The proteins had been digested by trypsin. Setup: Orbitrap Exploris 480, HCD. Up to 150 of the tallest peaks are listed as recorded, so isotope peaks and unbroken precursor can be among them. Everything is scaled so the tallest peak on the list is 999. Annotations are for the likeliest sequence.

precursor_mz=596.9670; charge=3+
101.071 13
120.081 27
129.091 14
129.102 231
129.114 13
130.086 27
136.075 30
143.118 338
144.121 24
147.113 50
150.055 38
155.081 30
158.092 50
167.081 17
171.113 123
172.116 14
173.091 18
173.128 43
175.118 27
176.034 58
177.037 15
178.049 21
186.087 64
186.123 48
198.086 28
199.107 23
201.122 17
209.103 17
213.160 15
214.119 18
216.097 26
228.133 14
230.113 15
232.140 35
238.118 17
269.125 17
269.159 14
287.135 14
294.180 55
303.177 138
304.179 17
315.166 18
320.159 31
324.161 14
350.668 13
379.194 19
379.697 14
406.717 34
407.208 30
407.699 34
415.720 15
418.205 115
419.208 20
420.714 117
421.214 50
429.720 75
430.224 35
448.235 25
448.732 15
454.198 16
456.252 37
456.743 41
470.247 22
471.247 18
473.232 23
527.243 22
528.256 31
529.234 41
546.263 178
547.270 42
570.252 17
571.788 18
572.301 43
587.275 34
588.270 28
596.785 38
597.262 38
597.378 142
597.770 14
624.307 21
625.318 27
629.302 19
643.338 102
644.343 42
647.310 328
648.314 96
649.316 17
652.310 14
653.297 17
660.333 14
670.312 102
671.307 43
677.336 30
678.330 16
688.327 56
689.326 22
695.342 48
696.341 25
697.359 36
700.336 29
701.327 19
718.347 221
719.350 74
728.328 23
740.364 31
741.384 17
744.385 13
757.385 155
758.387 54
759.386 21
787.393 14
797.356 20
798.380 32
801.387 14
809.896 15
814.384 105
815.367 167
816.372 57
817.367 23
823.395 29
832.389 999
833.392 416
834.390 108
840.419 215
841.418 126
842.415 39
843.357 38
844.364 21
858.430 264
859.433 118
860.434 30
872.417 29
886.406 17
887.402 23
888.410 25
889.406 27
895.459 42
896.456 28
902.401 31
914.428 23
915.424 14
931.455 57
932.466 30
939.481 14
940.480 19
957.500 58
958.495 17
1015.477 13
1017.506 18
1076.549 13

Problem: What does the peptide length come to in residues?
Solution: Length: 18 residues.

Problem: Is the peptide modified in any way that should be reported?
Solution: Nope.

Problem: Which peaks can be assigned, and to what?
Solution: 175.118 -> y1, 232.140 -> y2, 303.177 -> y3, 418.205 -> y4, 546.263 -> y5, 647.310 -> y6, 324.161 -> y6++, 718.347 -> y7, 832.389 -> y8, 931.455 -> y9, 809.896 -> y16++, 171.113 -> b2, 228.133 -> b3, 572.301 -> b6, 643.338 -> b7, 757.385 -> b8, 379.194 -> b8++, 858.430 -> b9, 429.720 -> b9++, 957.500 -> b10, 571.788 -> b12++, 158.092 -> y1-NH3, 528.256 -> y5-H2O, 529.234 -> y5-NH3, 629.302 -> y6-H2O, 700.336 -> y7-H2O, 701.327 -> y7-NH3, 350.668 -> y7-H2O++, 814.384 -> y8-H2O, 815.367 -> y8-NH3, 914.428 -> y9-NH3, 1015.477 -> y10-NH3, 840.419 -> b9-H2O, 420.714 -> b9-H2O++, 939.481 -> b10-H2O, 940.480 -> b10-NH3, 470.247 -> b10-H2O++, 677.336 -> b14-H2O++, 143.118 -> a2, 155.081 -> int TA-H2O, 173.091 -> int TA, 173.128 -> int TV-CO, 186.087 -> int AN, 186.123 -> int GK, 198.086 -> int NT-H2O, 201.122 -> int TV, 214.119 -> int VN, 216.097 -> int NT, 230.113 -> int TQ, 269.125 -> int TAN-H2O, 287.135 -> int TAN, 315.166 -> int NTV, 101.071 -> imm(Q), 129.114 -> imm(R), 144.121 -> a2 13C, 172.116 -> b2 13C, 304.179 -> y3 13C, 379.697 -> b8++ 13C, 419.208 -> y4 13C, 421.214 -> b9-H2O++ 13C, 430.224 -> b9++ 13C, 547.270 -> y5 13C, 644.343 -> b7 13C, 648.314 -> y6 13C, 649.316 -> y6 13C2, 719.350 -> y7 13C, 758.387 -> b8 13C, 759.386 -> b8 13C2, 816.372 -> y8-NH3 13C, 833.392 -> y8 13C, 834.390 -> y8 13C2, 841.418 -> b9-H2O 13C, 842.415 -> b9-H2O 13C2, 859.433 -> b9 13C, 860.434 -> b9 13C2, 915.424 -> y9-NH3 13C, 932.466 -> y9 13C, 958.495 -> b10 13C

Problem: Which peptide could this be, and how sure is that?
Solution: GIGKDTANTVNATQDAGR (confidence 0.99)
Probable co-eluting peptide: AHSLNTAPTPTGGPNQPK (3+), giving 147.113 -> y1, 209.103 -> b2, 624.307 -> b6, 695.342 -> b7, 697.359 -> y7, 895.459 -> y9